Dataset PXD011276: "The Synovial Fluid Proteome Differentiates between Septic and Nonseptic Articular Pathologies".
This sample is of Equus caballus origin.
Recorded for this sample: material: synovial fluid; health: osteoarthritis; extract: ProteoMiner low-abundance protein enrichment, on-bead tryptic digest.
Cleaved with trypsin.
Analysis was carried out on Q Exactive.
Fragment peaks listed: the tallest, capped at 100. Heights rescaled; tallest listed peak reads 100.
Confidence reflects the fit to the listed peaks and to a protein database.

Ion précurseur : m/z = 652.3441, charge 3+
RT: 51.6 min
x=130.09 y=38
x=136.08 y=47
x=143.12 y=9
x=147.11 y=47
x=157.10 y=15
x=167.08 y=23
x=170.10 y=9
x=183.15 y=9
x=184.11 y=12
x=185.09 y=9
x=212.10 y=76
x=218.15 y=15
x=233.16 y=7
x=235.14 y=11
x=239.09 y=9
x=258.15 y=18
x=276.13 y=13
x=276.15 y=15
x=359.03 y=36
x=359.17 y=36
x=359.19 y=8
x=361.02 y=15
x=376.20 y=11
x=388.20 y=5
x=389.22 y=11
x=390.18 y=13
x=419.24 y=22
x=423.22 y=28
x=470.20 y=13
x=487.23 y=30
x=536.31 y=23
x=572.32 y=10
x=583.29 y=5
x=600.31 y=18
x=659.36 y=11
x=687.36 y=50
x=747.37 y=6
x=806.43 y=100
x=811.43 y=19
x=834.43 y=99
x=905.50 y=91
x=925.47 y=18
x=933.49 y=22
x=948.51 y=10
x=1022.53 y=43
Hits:
1) YVRPGGGFVPNFQLFEK | confident
Modified residues: none; Molecular formula: C94H135N23O23; Calculated mass: 1954.0101 Da; Precursor error: +0.2 ppm; Share of listed intensity explained: 80%; Bonds covered: 10 of 16; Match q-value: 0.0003; Measured neutral mass: 1954.010 Da
Peak assignments:
mz,ion
130.09,y1-NH3
136.08,immonium Y
147.11,y1
184.11,int(PN-CO)
212.10,int(PN)
235.14,a2
258.15,y2-H2O
276.13,int(FQ)
276.15,y2
359.17,int(PNF)
389.22,int(FQL)
390.18,int(NFQ)
419.24,b3
423.22,y3
487.23,int(PNFQ)
536.31,y4
600.31,int(PNFQL)
659.36,a7
687.36,b7
806.43,a8
811.43,y6
834.43,b8
905.50,a9
925.47,y7
933.49,b9
1022.53,y8